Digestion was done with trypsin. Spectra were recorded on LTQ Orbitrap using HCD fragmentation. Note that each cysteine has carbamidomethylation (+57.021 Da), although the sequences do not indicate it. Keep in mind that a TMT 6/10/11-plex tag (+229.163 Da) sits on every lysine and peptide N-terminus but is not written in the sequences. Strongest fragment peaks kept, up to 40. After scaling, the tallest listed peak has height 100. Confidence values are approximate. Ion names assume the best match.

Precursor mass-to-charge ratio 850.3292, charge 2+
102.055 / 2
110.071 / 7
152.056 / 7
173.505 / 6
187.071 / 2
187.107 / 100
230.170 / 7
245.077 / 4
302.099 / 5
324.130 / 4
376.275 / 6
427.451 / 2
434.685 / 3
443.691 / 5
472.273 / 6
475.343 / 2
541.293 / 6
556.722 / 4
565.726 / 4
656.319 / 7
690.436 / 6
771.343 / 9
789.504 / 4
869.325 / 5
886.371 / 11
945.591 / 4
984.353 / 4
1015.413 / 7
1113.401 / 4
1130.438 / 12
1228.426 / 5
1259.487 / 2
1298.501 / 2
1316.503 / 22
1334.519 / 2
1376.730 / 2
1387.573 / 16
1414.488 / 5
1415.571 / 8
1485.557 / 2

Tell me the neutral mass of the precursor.
Subtract 1.00728 from the m/z and multiply the result by 2: 1698.644 Da.

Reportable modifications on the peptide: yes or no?
Yes: phosphorylation on S4.

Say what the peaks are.
187.107 is y2 +PA | 472.273 is b3 +GGQ | 869.325 is b6 +S(+79.97)DD | 984.353 is b7 +D | 1113.401 is b8 +E | 1228.426 is b9 +D | 1414.488 is b11 +EG | 541.293 is b4-H3PO4 | 656.319 is b5-H3PO4 | 771.343 is b6-H3PO4 | 886.371 is b7-H3PO4 | 1015.413 is b8-H3PO4 | 1130.438 is b9-H3PO4 | 1259.487 is b10-H3PO4 | 1316.503 is b11-H3PO4 | 1415.571 is b12-H3PO4 | 187.071 is int EG | 245.077 is int DE | 302.099 is int DEG | 102.055 is immonium E | 230.170 is whole tag

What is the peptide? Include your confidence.
GGQS(+79.97)DDDEDEGVPA
Reliability: confident, 99%

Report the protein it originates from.
Golgi-specific brefeldin A-resistance guanine nucleotide exchange factor 1 (GBF1, Q92538), residues 1473 to 1486.